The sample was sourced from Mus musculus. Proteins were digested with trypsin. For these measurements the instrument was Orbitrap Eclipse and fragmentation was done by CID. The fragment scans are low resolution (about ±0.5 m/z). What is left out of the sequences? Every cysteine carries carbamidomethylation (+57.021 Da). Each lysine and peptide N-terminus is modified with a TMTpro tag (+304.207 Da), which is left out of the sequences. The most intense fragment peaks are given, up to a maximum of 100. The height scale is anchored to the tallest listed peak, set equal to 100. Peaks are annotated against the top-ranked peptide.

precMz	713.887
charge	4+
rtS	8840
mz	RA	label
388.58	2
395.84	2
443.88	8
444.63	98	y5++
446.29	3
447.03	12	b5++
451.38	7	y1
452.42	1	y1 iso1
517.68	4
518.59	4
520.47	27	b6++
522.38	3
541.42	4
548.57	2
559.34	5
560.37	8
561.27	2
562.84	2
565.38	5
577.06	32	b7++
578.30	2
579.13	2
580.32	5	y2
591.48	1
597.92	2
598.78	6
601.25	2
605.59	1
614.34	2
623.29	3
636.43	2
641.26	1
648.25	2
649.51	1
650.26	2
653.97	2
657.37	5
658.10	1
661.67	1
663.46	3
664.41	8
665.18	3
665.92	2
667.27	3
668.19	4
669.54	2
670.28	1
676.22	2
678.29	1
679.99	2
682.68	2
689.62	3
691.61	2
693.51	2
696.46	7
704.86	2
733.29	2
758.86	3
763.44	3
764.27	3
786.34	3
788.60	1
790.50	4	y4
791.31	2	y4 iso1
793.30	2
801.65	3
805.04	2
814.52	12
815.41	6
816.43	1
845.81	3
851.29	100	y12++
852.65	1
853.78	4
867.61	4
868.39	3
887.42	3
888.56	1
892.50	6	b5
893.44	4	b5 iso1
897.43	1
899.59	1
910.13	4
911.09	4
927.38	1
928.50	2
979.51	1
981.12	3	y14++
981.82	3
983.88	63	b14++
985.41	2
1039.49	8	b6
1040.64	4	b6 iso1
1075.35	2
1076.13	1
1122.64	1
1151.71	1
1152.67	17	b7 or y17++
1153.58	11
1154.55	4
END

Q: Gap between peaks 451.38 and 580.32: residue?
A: Delta = 128.94; match: glutamate (E) (residue mass 129.04).

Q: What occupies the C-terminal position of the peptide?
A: K, lysine.

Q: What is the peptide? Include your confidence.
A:
1. EDPFVFIPEDDPLFPPIEK (very strong, 99%)